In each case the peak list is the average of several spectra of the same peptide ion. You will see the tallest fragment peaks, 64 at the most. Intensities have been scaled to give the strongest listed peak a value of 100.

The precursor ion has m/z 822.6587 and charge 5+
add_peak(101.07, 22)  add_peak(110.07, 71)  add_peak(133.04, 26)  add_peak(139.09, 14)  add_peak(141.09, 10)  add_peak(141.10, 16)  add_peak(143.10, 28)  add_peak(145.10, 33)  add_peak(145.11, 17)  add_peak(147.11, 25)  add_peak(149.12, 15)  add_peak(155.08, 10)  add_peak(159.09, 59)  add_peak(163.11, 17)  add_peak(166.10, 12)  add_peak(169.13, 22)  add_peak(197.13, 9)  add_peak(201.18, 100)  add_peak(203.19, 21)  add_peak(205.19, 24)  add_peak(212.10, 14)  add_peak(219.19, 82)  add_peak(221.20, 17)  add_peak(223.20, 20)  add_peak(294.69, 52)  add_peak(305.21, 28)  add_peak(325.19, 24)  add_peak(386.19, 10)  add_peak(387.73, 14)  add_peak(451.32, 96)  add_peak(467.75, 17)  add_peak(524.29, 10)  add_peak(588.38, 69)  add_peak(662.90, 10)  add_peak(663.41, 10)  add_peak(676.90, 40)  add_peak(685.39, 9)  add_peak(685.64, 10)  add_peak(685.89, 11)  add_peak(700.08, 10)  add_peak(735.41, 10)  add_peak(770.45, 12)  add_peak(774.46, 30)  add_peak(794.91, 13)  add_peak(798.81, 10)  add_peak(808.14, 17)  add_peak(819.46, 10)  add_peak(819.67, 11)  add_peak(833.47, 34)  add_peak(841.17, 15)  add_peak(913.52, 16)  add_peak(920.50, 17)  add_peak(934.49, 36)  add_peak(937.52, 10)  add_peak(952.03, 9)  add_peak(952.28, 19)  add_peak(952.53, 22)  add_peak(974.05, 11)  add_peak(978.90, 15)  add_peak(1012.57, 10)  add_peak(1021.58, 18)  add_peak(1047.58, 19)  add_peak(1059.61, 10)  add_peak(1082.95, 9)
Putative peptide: [iTRAQ8plex]-RMEAAGK[iTRAQ8plex]PTDK[iTRAQ8plex]PNLVC[Carbamidomethyl]GPVQIC[Carbamidomethyl]WHK[iTRAQ8plex]
Confidence: 99%
Competing matches: n/a
Theoretical neutral mass: 4108.2571 Da
Bonds covered: 15 of 24
Annotation: 101.07 -> Imm-Q | 110.07 -> Imm-H | 133.04 -> Imm-C(cam) | 155.08 -> internal-GP | 159.09 -> Imm-W | 169.13 -> internal-PV-CO | 197.13 -> internal-PV | 212.10 -> internal-PN | 294.69 -> y2^2+ | 305.21 -> tag ion | 325.19 -> internal-PNL | 387.73 -> y3^2+ | 451.32 -> y1 | 467.75 -> y4^2+ | 524.29 -> y5^2+ | 588.38 -> y2 | 676.90 -> b7^2+ | 700.08 -> b11^3+ | 770.45 -> b13^3+ | 774.46 -> y3 | 794.91 -> y10^2+ | 808.14 -> b14^3+ | 833.47 -> b10^2+ | 841.17 -> b15^3+ | 913.52 -> b17^3+ | 920.50 -> b6 | 934.49 -> y4 | 978.90 -> b19^3+ | 1021.58 -> b20^3+ | 1047.58 -> y5 | 1082.95 -> y20^3+

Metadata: Material from Escherichia coli was analysed. The technique used to fragment the peptides was HCD.